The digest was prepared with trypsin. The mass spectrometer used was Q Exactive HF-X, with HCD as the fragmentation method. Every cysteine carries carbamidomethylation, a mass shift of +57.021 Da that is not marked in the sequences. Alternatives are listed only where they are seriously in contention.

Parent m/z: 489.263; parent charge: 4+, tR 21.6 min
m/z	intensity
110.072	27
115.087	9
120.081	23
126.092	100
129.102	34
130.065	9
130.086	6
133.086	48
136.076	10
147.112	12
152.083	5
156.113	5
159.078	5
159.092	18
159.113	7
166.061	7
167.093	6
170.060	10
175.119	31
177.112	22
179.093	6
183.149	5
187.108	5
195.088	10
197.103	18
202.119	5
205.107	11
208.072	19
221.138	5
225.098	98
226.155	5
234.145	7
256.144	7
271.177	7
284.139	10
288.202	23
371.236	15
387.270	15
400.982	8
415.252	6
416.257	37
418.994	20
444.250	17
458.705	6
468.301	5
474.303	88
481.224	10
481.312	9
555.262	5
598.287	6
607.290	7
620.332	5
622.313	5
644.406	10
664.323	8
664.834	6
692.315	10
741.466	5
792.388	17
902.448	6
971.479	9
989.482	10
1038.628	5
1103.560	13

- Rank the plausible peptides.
  1) SHPWVGDHPLSPK(+42.01)SVIR (0.99)

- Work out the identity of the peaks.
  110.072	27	imm H
115.087	9	n/a
120.081	23	n/a
126.092	100	imm K(ac)-NH3
129.102	34	n/a
130.065	9	n/a
130.086	6	n/a
133.086	48	n/a
136.076	10	n/a
147.112	12	n/a
152.083	5	n/a
156.113	5	n/a
159.078	5	n/a
159.092	18	imm W
159.113	7	n/a
166.061	7	n/a
167.093	6	n/a
170.060	10	n/a
175.119	31	y1
177.112	22	n/a
179.093	6	n/a
183.149	5	n/a
187.108	5	n/a
195.088	10	n/a
197.103	18	a2
202.119	5	n/a
205.107	11	n/a
208.072	19	n/a
221.138	5	n/a
225.098	98	b2
226.155	5	n/a
234.145	7	n/a
256.144	7	n/a
271.177	7	y2-NH3
284.139	10	n/a
288.202	23	y2
371.236	15	y6^2
387.270	15	y3
400.982	8	n/a
415.252	6	n/a
416.257	37	n/a
418.994	20	n/a
444.250	17	n/a
458.705	6	b8^2
468.301	5	n/a
474.303	88	y4
481.224	10	n/a
481.312	9	n/a
555.262	5	n/a
598.287	6	b11-H2O^2
607.290	7	b5
620.332	5	n/a
622.313	5	n/a
644.406	10	y5
664.323	8	b6
664.834	6	n/a
692.315	10	internal PWVGDH
741.466	5	y6
792.388	17	n/a
902.448	6	n/a
971.479	9	n/a
989.482	10	n/a
1038.628	5	y9
1103.560	13	n/a

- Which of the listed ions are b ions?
  b2, b5, b6 and b8.

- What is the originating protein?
  Helicase (SCO1152, Q9KZJ3), residues 620 to 636.

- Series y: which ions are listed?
  y1, y2, y3, y4, y5, y6 and y9.

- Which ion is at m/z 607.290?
  m/z 607.290 is due to b5, that is, the first 5 residues (SHPWV), charge 1+.